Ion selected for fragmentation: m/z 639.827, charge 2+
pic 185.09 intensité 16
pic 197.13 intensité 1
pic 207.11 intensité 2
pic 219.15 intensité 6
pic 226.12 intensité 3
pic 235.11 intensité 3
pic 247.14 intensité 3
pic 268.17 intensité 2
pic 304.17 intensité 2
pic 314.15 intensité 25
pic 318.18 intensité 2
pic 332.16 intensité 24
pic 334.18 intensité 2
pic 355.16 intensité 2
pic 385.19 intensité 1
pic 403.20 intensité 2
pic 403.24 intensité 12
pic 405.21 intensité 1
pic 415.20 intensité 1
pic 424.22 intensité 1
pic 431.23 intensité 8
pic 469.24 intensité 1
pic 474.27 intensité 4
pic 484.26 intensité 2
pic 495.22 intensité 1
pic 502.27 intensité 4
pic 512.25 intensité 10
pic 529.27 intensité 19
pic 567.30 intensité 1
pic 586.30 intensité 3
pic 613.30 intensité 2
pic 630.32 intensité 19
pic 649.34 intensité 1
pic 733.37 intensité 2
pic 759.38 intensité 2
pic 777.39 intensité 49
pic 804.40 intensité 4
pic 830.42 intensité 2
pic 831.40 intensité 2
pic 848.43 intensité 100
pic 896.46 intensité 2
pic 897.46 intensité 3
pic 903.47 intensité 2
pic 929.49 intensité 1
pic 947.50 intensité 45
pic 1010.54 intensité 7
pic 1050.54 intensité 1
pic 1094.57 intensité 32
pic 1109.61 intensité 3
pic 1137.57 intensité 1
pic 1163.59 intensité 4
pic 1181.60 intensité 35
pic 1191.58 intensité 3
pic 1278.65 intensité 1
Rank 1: PSFVAFTPQER (99%)
Modifications: none
Chemical formula: C59H87N15O17
Calculated mass: 1277.6404 Da
Share of listed intensity explained: 91%
Backbone bonds with an ion: 8 of 10
Protein: Ribosome-associated molecular chaperone SSB2 (SSB2, P40150)
Protein's organism: Saccharomyces cerevisiae
Precursor neutral mass: 1277.639 Da
Peptide ends: one end was not made by the enzyme
Ions assigned:
pic 185.09 intensité 16 <b2+>
pic 197.13 intensité 1 <unknown>
pic 207.11 intensité 2 <internal SF-CO>
pic 219.15 intensité 6 <internal FV-CO>
pic 226.12 intensité 3 <internal PQ>
pic 235.11 intensité 3 <internal SF>
pic 247.14 intensité 3 <internal FV>
pic 268.17 intensité 2 <unknown>
pic 304.17 intensité 2 <y2+>
pic 314.15 intensité 25 <b3-H2O+>
pic 318.18 intensité 2 <internal FVA>
pic 332.16 intensité 24 <b3+>
pic 334.18 intensité 2 <internal SFV>
pic 355.16 intensité 2 <internal PQE>
pic 385.19 intensité 1 <unknown>
pic 403.20 intensité 2 <unknown>
pic 403.24 intensité 12 <a4+>
pic 405.21 intensité 1 <internal SFVA>
pic 415.20 intensité 1 <y3-NH3+>
pic 424.22 intensité 1 <unknown>
pic 431.23 intensité 8 <b4+>
pic 469.24 intensité 1 <unknown>
pic 474.27 intensité 4 <a5+>
pic 484.26 intensité 2 <b5-H2O+>
pic 495.22 intensité 1 <unknown>
pic 502.27 intensité 4 <b5+>
pic 512.25 intensité 10 <y4-NH3+>
pic 529.27 intensité 19 <y4+>
pic 567.30 intensité 1 <unknown>
pic 586.30 intensité 3 <unknown>
pic 613.30 intensité 2 <y5-NH3+>
pic 630.32 intensité 19 <y5+>
pic 649.34 intensité 1 <b6+>
pic 733.37 intensité 2 <unknown>
pic 759.38 intensité 2 <y6-H2O+>
pic 777.39 intensité 49 <y6+>
pic 804.40 intensité 4 <unknown>
pic 830.42 intensité 2 <y7-H2O+>
pic 831.40 intensité 2 <y7-NH3+>
pic 848.43 intensité 100 <y7+>
pic 896.46 intensité 2 <unknown>
pic 897.46 intensité 3 <unknown>
pic 903.47 intensité 2 <unknown>
pic 929.49 intensité 1 <y8-H2O+>
pic 947.50 intensité 45 <y8+>
pic 1010.54 intensité 7 <unknown>
pic 1050.54 intensité 1 <unknown>
pic 1094.57 intensité 32 <y9+>
pic 1109.61 intensité 3 <unknown>
pic 1137.57 intensité 1 <unknown>
pic 1163.59 intensité 4 <y10-H2O+>
pic 1181.60 intensité 35 <y10+>
pic 1191.58 intensité 3 <unknown>
pic 1278.65 intensité 1 <precursor+>

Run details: This one is from Saccharomyces cerevisiae. The sample: material: affinity pull-down eluate. Peptides were generated by digestion with trypsin. Instrument | Orbitrap Fusion Lumos. These are deconvoluted peaks, so an ion of higher charge, the precursor included, can appear at its 1+ m/z.